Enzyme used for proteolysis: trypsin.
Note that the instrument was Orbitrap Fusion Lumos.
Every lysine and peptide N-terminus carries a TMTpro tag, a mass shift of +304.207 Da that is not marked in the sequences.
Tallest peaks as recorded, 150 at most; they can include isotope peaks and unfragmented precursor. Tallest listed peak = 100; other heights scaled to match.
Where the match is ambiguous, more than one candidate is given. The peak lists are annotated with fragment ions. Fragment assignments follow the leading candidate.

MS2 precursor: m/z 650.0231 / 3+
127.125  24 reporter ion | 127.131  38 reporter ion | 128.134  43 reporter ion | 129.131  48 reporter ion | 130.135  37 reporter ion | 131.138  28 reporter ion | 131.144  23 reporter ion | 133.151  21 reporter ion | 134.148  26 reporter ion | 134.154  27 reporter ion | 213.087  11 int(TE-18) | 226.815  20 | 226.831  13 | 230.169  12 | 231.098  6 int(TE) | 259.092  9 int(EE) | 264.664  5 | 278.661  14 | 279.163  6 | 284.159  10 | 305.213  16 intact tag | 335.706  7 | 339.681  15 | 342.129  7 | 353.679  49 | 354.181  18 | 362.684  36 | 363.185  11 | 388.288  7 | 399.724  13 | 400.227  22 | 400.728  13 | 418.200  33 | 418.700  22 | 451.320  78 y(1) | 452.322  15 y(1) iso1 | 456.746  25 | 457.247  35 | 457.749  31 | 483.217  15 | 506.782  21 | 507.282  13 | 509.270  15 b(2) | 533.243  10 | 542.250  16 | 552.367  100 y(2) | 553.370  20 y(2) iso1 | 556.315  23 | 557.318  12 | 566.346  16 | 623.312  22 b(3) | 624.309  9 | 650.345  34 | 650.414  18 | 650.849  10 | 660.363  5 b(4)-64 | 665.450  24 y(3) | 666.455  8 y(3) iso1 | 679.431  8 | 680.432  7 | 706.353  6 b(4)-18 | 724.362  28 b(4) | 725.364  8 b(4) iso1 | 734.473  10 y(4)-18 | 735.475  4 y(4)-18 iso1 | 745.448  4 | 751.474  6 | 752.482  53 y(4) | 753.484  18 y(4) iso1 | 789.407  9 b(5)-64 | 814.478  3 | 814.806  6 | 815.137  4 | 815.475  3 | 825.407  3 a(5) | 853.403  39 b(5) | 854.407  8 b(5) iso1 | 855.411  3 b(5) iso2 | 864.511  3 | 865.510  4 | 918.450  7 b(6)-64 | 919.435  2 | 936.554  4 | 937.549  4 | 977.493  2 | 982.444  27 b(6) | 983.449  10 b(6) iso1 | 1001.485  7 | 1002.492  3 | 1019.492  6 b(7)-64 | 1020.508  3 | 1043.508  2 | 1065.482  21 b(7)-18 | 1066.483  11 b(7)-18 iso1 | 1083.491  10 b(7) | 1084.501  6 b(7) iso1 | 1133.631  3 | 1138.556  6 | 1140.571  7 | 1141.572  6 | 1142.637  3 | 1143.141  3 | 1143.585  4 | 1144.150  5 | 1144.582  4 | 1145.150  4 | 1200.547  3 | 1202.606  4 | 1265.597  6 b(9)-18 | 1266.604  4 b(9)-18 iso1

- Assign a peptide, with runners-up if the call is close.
  GM(ox)NTEETLSLTK - high, 99%

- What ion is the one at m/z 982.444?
  Assignment for m/z 982.444: b(6), i.e. the first 6 residues (GMNTEE), charge 1+.

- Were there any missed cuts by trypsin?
  None were missed.

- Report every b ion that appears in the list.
  b2, b3, b4, b5, b6 and b7.

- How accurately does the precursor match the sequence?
  theoretical_mz=650.0233; error=-0.3 ppm.